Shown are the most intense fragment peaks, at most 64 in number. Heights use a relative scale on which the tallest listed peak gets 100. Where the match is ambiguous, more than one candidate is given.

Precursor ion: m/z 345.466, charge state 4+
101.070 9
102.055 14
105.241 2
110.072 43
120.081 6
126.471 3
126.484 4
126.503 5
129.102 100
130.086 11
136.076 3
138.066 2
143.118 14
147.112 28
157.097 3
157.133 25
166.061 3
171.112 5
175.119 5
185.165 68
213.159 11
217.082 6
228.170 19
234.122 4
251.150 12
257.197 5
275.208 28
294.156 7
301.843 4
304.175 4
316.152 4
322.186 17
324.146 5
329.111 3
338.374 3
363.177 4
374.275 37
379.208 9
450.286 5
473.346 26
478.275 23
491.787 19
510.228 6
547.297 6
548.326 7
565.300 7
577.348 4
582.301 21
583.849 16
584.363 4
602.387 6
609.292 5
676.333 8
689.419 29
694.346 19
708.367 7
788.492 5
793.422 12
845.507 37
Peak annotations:
mz,ion
102.055,Imm-E
110.072,Imm-H
129.102,y1-H2O+
130.086,y1-NH3+
143.118,int. VA-CO
147.112,y1+
157.097,int. GV
171.112,int. VA
185.165,a2+
213.159,b2+
217.082,int. SE
228.170,int. VK
251.150,int. LH
257.197,y2-H2O+
275.208,y2+
294.156,int. HGV
316.152,int. VSE
322.186,int. ALH
374.275,y3+
379.208,int. ALHG
473.346,y4+
491.787,y9++
548.326,y10++
583.849,y11++
602.387,y5+
689.419,y6+
788.492,y7+
845.507,y8+
ID: LVALHGVSEVVKK 0.99
Modified residues: none | Formula: C63H111N17O17 | Calculated monoisotopic mass: 1377.8344 Da | Share of listed intensity explained: 72% | Cleavages seen: 11 of 12 | Protein: ER membrane protein complex subunit 1 (SMACR_01299, A0A8S8ZUR7) | Organism: Sordaria macrospora | Measured neutral mass: 1377.835 Da | Order not fixed by the main ion series: L1-V2

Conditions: Sample source (organism): Sordaria macrospora. Recorded for this sample: strain: R19027 (wild type); genotype: wild type; genome: PRJNA391581; material: mycelium; time: 7 days; medium: BMM liquid medium; method: trypsin digestion, pH 8. The digest was prepared with trypsin.